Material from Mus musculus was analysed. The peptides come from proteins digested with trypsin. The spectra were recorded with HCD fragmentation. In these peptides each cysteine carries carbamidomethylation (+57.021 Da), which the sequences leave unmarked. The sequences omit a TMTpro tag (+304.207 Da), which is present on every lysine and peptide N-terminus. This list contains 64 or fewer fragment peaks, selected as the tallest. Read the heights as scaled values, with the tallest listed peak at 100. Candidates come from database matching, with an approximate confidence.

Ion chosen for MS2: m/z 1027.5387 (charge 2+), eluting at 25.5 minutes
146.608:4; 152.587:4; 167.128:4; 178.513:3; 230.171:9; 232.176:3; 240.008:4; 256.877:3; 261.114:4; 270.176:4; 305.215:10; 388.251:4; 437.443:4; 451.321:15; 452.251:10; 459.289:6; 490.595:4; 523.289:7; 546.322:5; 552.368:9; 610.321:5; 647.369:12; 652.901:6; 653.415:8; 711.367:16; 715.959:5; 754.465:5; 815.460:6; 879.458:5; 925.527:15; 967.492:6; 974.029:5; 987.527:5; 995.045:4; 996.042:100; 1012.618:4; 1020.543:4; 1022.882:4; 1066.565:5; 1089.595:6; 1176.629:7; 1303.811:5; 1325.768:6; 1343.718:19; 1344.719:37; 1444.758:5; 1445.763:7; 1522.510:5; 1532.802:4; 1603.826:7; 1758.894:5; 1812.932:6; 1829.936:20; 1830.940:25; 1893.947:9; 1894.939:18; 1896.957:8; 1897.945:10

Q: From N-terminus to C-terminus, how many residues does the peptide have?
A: It has 14 residues.

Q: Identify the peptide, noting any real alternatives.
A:
1. M(ox)ASTPASYGNTTTK [firm]

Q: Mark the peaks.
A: 305.215: intact tag; 451.321: y1; 452.251: b1; 459.289: b2-CH4SO; 523.289: b2; 546.322: b3-CH4SO; 552.368: y2; 610.321: b3; 647.369: b4-CH4SO; 653.415: y3; 711.367: b4; 754.465: y4; 815.460: b6-CH4SO; 879.458: b6; 925.527: y6; 1343.718: y10; 1444.758: y11; 1445.763: y11 13C

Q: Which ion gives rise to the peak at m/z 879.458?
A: m/z 879.458 is b6: the first 6 residues (MASTPA), charge 1+.